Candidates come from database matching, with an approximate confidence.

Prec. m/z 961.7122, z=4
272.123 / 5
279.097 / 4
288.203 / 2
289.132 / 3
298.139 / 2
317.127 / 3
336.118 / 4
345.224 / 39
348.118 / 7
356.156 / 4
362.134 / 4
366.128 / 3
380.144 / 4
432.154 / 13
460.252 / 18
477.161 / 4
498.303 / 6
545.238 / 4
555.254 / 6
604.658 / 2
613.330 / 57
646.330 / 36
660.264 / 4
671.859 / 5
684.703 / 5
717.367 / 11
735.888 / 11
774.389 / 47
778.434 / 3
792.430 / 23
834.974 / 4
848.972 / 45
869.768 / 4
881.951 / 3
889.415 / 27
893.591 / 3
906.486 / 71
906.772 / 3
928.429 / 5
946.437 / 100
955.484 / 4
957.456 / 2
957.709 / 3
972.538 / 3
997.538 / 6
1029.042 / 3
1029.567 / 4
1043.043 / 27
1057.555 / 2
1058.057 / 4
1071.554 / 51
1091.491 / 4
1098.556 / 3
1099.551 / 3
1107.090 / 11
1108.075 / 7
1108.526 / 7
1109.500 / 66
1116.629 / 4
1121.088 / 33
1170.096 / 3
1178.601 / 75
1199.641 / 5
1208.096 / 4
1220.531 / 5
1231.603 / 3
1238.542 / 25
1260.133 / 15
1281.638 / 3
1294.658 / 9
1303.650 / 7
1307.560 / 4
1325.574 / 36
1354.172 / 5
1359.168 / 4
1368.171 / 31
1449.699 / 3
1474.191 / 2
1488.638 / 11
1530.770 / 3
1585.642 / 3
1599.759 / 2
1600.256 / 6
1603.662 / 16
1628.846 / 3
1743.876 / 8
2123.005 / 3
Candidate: ILRDDPSLRFEQLIDLC(+57.02)GVDYSEYGDGAWDGLR, 0.99
Modified residues: carbamidomethylation on C17
Calculated mass: 3842.8210 Da
Mass error: -0.3 ppm
Intensity explained: 87%
Taxon: Cupriavidus necator
Observed mass: 3842.820 Da
Order not shown by the fragments: I1-D4, P6-E11, L16-C17, L32-R33
Matched peaks: internal GVD 272.123; internal DY 279.097; y2 288.203; internal C(+57.02)GV 317.127; internal YGD 336.118; y3 345.224; internal DYS-H2O 348.118; internal YSE-H2O 362.134; internal DYS 366.128; internal YSE 380.144; internal C(+57.02)GVD 432.154; y4 460.252; b4 498.303; y10²⁺ 555.254; b15³⁺ 604.658; b5 613.330; y5 646.330; b11²⁺ 671.859; y6 717.367; b12²⁺ 735.888; y7 774.389; b13²⁺ 792.430; b14²⁺ 848.972; y8 889.415; b15²⁺ 906.486; y9-H2O 928.429; y9 946.437; precursor-NH3⁴⁺ 957.456; precursor-NH3⁴⁺+i 957.709; b17²⁺ 1043.043; b18²⁺ 1071.554; y10-H2O 1091.491; y10 1109.500; b19²⁺ 1121.088; b20-NH3²⁺ 1170.096; b20²⁺ 1178.601; y11-H2O 1220.531; y11 1238.542; b21²⁺ 1260.133; b22²⁺ 1303.650; y12-H2O 1307.560; y12 1325.574; b23-H2O²⁺ 1359.168; b23²⁺ 1368.171; b24²⁺ 1449.699; y13 1488.638; y14-H2O 1585.642; b28²⁺ 1599.759; b28²⁺+i 1600.256; y14 1603.662

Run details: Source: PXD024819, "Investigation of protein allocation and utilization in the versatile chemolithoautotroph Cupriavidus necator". The origin of the sample is Cupriavidus necator H16. Recorded for this sample: strain: H16 (DSM 428); genome: GCA_000009285.2; material: whole cells; setting: chemostat steady state; medium: minimal medium, ammonium limitation (fructose carbon source); dilution rate: 0.20 per hour. Proteins were proteolysed with trypsin. Instrument: Q Exactive HF; fragmentation: HCD.